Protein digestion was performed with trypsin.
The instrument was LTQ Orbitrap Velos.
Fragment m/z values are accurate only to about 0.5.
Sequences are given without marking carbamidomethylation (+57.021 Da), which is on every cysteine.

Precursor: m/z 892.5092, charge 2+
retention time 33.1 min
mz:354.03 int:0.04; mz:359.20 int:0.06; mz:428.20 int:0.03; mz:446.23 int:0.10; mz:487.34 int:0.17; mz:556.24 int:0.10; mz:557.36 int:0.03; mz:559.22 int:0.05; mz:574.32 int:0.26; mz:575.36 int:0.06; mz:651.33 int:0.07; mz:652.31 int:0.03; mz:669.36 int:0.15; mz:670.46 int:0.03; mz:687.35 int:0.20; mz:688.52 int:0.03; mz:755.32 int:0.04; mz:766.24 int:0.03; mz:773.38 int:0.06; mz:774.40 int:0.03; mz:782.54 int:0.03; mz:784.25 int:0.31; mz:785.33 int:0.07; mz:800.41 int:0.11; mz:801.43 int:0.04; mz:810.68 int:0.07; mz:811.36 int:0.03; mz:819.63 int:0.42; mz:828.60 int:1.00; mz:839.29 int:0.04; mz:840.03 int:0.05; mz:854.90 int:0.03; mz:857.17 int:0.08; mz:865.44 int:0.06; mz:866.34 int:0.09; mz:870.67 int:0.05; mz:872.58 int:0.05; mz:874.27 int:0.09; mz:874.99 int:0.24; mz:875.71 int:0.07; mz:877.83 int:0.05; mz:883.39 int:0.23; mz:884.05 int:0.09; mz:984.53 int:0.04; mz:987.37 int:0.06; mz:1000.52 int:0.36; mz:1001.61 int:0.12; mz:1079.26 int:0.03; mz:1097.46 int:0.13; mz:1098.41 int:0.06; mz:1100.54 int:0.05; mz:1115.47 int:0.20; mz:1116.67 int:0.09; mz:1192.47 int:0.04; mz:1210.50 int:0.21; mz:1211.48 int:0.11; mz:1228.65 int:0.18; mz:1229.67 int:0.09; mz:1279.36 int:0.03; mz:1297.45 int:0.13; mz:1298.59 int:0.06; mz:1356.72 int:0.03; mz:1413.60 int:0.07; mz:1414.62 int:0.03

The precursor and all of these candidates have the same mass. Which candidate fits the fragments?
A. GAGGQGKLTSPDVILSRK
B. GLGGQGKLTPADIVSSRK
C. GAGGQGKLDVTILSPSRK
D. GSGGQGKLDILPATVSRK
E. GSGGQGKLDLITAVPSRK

C, peptide GAGGQGKLDVTILSPSRK.

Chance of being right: 99%
Assignments:
487.34,y4
574.32,y5 +S
687.35,y6 +L
800.41,y7 +I
1000.52,y9 +VT
1115.47,y10 +D
1228.65,y11 +L
1356.72,y12 +K
828.60,y16²⁺
428.20,b6
556.24,b7 +K
669.36,b8 +L
784.25,b9 +D
984.53,b11 +VT
1097.46,b12 +I
1210.50,b13 +L
1297.45,b14 +S
782.54,y7-H2O
354.03,b5-NH3
651.33,b8-H2O
766.24,b9-H2O
865.44,b10-H2O
866.34,b10-NH3
1192.47,b13-H2O
819.63,b17²⁺ or y16-H2O²⁺
575.36,y5+i
688.52,y6+i
785.33,b9+i
801.43,y7+i
1001.61,y9+i
1098.41,b12+i
1116.67,y10+i
1211.48,b13+i
1229.67,y11+i
1298.59,b14+i